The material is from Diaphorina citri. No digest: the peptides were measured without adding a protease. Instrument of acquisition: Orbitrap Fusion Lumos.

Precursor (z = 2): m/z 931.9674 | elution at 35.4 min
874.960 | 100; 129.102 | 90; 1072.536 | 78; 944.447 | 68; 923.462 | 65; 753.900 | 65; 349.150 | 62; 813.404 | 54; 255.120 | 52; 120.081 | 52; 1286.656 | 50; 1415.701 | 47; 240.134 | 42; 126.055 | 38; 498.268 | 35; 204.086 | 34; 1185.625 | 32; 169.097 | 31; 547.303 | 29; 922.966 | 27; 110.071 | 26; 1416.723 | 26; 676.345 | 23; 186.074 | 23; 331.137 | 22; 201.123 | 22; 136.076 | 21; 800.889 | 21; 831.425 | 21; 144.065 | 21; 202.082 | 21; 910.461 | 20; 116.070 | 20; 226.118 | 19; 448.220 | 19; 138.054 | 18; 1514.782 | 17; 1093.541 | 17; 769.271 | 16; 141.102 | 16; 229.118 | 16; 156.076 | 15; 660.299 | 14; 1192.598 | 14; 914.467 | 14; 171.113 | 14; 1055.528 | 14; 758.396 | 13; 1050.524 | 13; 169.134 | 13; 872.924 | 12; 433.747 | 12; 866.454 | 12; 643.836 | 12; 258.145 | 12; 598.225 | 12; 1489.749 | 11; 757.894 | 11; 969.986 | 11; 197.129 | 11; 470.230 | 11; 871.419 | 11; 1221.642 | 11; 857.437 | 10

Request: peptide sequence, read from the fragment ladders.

Precursor m/z 931.9674, charge 2+, neutral mass 1861.920 Da.

y ions read from the C-terminal end; the starting point is water plus a proton (19.018):
y 547.303: +528.285 = a gap that this step does not resolve
y 676.345: +129.042 = E
y 813.404: +137.059 = H
y 944.447: +131.043 = M
y 1072.536: +128.089 = K
y 1185.625: +113.089 = L/I
y 1286.656: +101.031 = T
y 1415.701: +129.045 = E
y 1514.782: +99.081 = V
Between the last y ion and the whole peptide (MH+): 348.15 = a gap that this step does not resolve

Take a proton (1.007) as the start and read the b series from the N-terminus:
b2 202.082: +201.075 = a gap that fits N + S (order open)
b3 349.150: +147.068 = F
b4 448.220: +99.070 = V
b 1050.524: +602.304 = a gap that this step does not resolve

Result: [201.075]FVETLKMHE[528.285], incomplete where a mass is shown. Each L may be isoleucine.

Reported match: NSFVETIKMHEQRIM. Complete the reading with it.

The gap of 201.075 is NS, calculated 201.075.
The gap of 528.285 is QRIM, calculated 528.284.
Total: 1861.918 Da calculated, 1861.920 Da from the precursor.

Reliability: near certain
Peak annotations: imm(H) 110.071; imm(F) 120.081; internal-VE-CO 201.123; b2 202.082; internal-VE 229.118; b3-H2O 331.137; b3 349.150; b4 448.220; y4 547.303; y10^2 643.836; b6-H2O 660.299; y5 676.345; y12^2 757.894; y12^2 iso1 758.396; b13^2 800.889; y6 813.404; y13^2 831.425; b14^2 857.437; y14^2 874.960; precursor-H2O^2 922.966; precursor-NH3^2 923.462; y7 944.447; b9 1050.524; y8-NH3 1055.528; y8 1072.536; y9 1185.625; y10 1286.656; y11 1415.701; y12 1514.782